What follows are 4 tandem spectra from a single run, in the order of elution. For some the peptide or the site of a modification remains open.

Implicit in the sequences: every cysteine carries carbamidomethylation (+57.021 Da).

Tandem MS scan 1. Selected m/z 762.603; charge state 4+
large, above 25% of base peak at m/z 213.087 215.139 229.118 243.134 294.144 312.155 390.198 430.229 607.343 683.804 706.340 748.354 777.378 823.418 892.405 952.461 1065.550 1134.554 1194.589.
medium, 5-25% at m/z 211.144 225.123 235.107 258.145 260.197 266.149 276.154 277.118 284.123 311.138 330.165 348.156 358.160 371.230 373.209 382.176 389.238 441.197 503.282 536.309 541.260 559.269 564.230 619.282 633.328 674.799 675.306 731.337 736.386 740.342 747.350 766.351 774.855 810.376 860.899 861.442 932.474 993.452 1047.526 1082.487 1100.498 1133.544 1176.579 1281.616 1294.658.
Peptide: ELTNHNYIDHELSATLDSTDAFEGPEK picked at isotope +1
Confidence in the match: 99%
Formula: C131H196N34O50 | Share of listed intensity explained: 47% | Bonds covered: 13 of 26 | Residues whose order the peaks leave open: E1-L2, T3-D9, S13-S18, E26-K27
Peak assignments: a2+ 215.139 | y4+ 430.229 | b2+ 243.134 | internal ELS-H2O 312.155 | b11++ 683.804 | y8+ 892.405 | y6+ 706.340 | y7+ 777.378 | b4-NH3+ 441.197 | b13-H2O++ 774.855 | internal ELS 330.165 | b2-H2O+ 225.123 | y5+ 559.269 | b15-H2O++ 860.899 | y2-H2O+ 258.145 | b11-H2O++ iso1 675.306 | y3+ 373.209 | b11-H2O++ 674.799 | internal AFE 348.156 | b9+ 1100.498 | b12-H2O++ 731.337 | y5-H2O+ 541.260 | y2+ 276.154 | b12++ 740.342 | internal EGP 284.123 | b10++ 619.282 | y9+ 993.452 | b9-H2O+ 1082.487 | b14-H2O++ 810.376

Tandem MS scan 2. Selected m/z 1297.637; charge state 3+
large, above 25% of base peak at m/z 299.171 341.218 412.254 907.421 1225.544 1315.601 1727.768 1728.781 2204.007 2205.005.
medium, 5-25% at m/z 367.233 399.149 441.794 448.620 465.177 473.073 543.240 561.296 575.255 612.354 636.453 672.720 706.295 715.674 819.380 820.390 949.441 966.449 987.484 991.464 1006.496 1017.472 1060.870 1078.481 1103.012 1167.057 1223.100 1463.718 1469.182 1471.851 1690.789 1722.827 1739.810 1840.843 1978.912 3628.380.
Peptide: VIQAVGGSIQ(+0.98)STTSDIKPEHLGTCALFEEMQIGSER picked at isotope +1
Confidence in the match: 80%
Lower-ranked matches: VIQAVGGSIQSTTSDIKPEHLGTCALFEEMQIGSER picked at isotope +2 (prob. 5%)
A deamidated peptide is hard to tell from a heavier isotope of the unmodified one.
Peak assignments (top candidate): b3+ 341.218 | y19+ iso1 2205.005 | b4+ 412.254 | internal QAV 299.171 | y19+ 2204.007 | y15+ iso1 1728.781 | y23-NH3++ 1315.601 | y15+ 1727.768 | y10+ 1225.544 | y9+ 1078.481 | y7+ 820.390 | y16+ 1840.843 | y32++ 1739.810 | y8+ 949.441 | y21++ 1223.100 | y5+ 561.296

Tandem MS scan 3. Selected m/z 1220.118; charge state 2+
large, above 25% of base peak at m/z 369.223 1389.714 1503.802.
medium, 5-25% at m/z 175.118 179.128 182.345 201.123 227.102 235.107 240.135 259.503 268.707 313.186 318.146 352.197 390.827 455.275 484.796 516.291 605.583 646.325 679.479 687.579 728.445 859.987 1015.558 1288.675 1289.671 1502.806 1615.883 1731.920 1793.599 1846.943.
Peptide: AYTEKDDLITCLTGEVIFPPR picked at isotope +1
Confidence in the match: 99%
Formula: C109H172N26O35S | Share of listed intensity explained: 61% | Bonds covered: 10 of 20 | Residues whose order the peaks leave open: A1-Y2, T3-D7, C11-L12, T13-E15, V16-I17
Peak assignments: y12+ 1389.714 | y13+ iso1 1503.802 | y3+ 369.223 | y13+ 1502.806 | y6+ 728.445 | b2+ 235.107 | y14+ 1615.883 | y3-NH3+ 352.197 | y11+ iso1 1289.671 | y9+ 1015.558 | y4+ 516.291 | y11+ 1288.675 | y1+ 175.118 | b3-H2O+ 318.146

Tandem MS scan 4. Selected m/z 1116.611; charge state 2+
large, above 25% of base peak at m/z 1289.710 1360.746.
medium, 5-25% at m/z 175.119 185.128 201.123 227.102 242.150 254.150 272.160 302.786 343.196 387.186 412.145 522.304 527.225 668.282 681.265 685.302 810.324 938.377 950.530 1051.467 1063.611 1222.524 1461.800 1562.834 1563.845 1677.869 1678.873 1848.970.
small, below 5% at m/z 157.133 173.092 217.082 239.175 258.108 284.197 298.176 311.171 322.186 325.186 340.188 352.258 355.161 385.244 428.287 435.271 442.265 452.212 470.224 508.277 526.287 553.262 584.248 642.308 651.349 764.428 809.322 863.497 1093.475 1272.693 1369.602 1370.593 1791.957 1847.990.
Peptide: LAVTGLDTTAPELSVIESIFR
Confidence in the match: 99%
Formula: C100H166N24O33 | Share of listed intensity explained: 67% | Bonds covered: 18 of 20 | Cleavage: one end was not made by the enzyme | Residues whose order the peaks leave open: L1-A2, P11-E12
Peak assignments: y11+ 1289.710 | y12+ 1360.746 | y15+ iso1 1678.873 | y4+ 522.304 | y14+ iso1 1563.845 | y13+ 1461.800 | b2+ 185.128 | y14+ 1562.834 | internal TGLD 387.186 | y8+ 950.530 | y9+ 1063.611 | y15+ 1677.869 | internal PE 227.102 | internal VT 201.123 | internal AVT 272.160 | internal AVT-H2O 254.150 | y1+ 175.119 | y6+ 764.428 | y2+ 322.186 | b3+ 284.197 | b5+ 442.265 | y5+ 651.349 | a2+ 157.133 | y7+ 863.497 | b4+ 385.244 | internal PELSV 526.287 | y11-NH3+ 1272.693 | internal DT 217.082 | internal PEL 340.188 | internal TA 173.092 | y3+ 435.271

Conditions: The sample material stems from Saccharomyces cerevisiae. Experimental condition: medium: YPD. Digested with trypsin. Run on Q Exactive HF.